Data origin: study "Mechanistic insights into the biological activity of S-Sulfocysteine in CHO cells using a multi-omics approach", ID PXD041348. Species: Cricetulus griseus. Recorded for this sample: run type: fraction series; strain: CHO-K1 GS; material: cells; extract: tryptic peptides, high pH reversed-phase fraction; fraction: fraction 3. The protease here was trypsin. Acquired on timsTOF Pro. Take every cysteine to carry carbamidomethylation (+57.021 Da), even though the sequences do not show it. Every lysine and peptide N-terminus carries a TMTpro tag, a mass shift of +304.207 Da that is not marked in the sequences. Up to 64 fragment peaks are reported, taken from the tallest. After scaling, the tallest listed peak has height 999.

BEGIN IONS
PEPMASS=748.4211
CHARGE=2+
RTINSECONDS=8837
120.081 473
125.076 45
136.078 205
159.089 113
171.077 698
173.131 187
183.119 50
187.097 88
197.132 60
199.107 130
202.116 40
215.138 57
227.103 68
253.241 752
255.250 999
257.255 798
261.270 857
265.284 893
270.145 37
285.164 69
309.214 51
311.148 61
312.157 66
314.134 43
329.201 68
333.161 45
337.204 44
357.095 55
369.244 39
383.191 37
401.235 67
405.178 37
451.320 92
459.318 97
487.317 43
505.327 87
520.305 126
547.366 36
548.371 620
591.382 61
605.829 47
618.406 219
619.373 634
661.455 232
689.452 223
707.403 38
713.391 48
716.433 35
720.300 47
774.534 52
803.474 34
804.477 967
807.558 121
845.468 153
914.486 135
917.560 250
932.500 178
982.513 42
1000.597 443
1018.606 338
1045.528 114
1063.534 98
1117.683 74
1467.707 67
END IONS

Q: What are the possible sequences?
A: VTLADITVVCT
Estimated probability: 99%

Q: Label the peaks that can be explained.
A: 804.477 [b5]; 1000.597 [b7-H2O]; 1018.606 [b7]; 917.560 [b6]; 661.455 [a4]; 689.452 [b4]; 618.406 [b3]; 505.327 [b2]; 1117.683 [b8]; 487.317 [b2-H2O]